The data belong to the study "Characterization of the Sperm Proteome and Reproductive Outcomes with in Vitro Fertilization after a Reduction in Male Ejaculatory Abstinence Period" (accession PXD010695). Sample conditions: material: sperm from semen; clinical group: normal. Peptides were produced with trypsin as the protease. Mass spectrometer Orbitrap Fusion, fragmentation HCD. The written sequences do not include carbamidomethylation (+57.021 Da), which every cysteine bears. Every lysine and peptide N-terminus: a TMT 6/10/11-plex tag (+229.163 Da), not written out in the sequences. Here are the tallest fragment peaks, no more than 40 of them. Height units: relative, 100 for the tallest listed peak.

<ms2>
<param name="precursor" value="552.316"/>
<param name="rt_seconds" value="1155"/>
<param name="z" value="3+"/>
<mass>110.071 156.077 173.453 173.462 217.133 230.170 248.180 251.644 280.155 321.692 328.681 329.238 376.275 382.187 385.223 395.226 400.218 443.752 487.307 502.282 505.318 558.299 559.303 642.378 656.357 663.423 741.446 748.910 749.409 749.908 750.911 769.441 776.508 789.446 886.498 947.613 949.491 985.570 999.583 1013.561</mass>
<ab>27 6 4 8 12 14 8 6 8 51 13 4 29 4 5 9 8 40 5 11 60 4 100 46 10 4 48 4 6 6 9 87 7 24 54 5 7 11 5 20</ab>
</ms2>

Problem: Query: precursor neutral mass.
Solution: A neutral mass of 1653.926 Da follows from (m/z − 1.00728) × 3.

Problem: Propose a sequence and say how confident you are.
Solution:
  GSQGPLPFHEK - very high

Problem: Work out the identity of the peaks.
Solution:
b4+	559.30
b6+	769.44
y2+	505.32
y5+	886.50
y3++	321.69
a6+	741.45
y3+	642.38
y5++	443.75
y1+	376.28
imm H	110.07
y4+	789.45
b8+	1013.56
intact tag	230.17
b3+	502.28
a8+	985.57
b5+	656.36
y4++	395.23
y8+++	385.22
y2-H2O+	487.31
y6+	999.58
int PFH	382.19